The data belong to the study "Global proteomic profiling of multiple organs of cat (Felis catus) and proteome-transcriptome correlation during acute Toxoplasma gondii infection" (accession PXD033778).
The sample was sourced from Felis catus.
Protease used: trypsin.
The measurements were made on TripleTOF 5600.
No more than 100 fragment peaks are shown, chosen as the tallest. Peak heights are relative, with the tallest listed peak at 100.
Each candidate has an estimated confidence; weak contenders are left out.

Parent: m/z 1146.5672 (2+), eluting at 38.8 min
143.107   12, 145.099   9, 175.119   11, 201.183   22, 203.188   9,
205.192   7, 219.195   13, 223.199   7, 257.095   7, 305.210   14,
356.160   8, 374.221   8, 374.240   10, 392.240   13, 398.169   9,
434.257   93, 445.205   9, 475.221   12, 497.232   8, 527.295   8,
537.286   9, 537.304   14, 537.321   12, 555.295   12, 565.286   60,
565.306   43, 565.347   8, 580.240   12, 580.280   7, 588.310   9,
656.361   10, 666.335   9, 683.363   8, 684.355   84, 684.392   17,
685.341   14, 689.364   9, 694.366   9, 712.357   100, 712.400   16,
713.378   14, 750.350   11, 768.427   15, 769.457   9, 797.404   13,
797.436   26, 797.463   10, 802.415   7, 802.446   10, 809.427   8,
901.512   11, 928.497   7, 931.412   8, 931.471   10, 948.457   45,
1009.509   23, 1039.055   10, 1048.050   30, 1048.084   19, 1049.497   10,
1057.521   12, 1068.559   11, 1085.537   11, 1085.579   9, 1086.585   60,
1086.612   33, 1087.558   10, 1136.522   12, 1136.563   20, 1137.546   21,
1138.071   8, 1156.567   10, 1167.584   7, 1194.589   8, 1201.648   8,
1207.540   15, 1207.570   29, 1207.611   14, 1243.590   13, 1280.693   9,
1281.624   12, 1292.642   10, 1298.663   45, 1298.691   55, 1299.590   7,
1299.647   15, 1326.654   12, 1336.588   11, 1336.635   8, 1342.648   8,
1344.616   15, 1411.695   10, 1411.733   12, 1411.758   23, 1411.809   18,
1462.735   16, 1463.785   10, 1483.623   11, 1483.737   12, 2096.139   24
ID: (itraq8)-EMFPFEASTPTGISASC(cam)R
Confidence: secure
Molecular formula: C92[13C]7H154N25[15N]O32S2
Monoisotopic mass: 2291.0869 Da
Error: +14.4 ppm
Explained intensity: 31%
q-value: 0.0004
Protein's organism: Felis catus
Measured neutral mass: 2291.120 Da
Fragment ions:
b3+: 712.357
b1+: 434.257
b2+: 565.286
y9+: 948.457
y12+: 1207.570
p-H2O++: 1137.546
a2+: 537.304
tag ion: 305.210
b8+: 1243.590
y5+: 580.240
y11+: 1136.522
b9-H2O+: 1326.654
y7+: 750.350
y1+: 175.119
b6+: 1085.537
b7+: 1156.567
y10+: 1049.497
internal PFEA: 445.205
b3-H2O+: 694.366
b4+: 809.427
y13+: 1336.635
y9-NH3+: 931.412